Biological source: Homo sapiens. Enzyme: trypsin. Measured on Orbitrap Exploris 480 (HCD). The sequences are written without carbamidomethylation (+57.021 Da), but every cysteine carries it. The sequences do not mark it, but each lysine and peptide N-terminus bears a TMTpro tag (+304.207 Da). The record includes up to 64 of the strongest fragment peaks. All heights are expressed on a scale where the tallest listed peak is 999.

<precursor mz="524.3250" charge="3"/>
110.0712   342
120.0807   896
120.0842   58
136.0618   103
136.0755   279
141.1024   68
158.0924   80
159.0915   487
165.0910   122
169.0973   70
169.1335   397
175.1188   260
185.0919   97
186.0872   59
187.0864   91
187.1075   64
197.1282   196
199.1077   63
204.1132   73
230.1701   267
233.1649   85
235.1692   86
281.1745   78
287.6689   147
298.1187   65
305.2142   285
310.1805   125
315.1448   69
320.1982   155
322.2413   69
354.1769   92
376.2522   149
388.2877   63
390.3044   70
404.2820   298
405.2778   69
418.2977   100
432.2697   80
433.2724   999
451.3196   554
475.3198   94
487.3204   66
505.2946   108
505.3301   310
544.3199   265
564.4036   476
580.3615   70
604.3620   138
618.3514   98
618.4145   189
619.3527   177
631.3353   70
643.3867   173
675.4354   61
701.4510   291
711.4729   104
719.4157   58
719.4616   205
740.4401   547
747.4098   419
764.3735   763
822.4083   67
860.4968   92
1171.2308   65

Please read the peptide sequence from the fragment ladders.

Precursor m/z = 524.3250, charge = 3+, neutral mass = 1569.953 Da.

Reading from the C-terminal end, the y series starts at water plus a proton (19.018):
y1 451.3196: +432.3018 = K(+304.21)
y2 564.4036: +113.0840 = L/I
y3 711.4729: +147.0693 = F
Last y ion to whole peptide (MH+): 859.49 = an unresolved gap

b series, N-terminal residue first, counted from a proton (1.007):
b1 433.2724: +432.2651 = Q with the terminal +304.21
b2 619.3527: +186.0803 = W
b3 747.4098: +128.0571 = Q
b4 860.4968: +113.0870 = L/I
Remainder from the last b ion to MH+ minus water: 692.45 = an unresolved gap

It matches QWQLFLK, which is 1569.953 Da by calculation. These steps cannot tell L from I.

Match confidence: almost certain
Fragment annotation:
  433.2724 b1
  120.0807 imm F
  451.3196 y1
  159.0915 imm W
  564.4036 y2
  747.4098 b3
  305.2142 intact tag
  619.3527 b2
  711.4729 y3
  860.4968 b4
  405.2778 a1
  719.4157 a3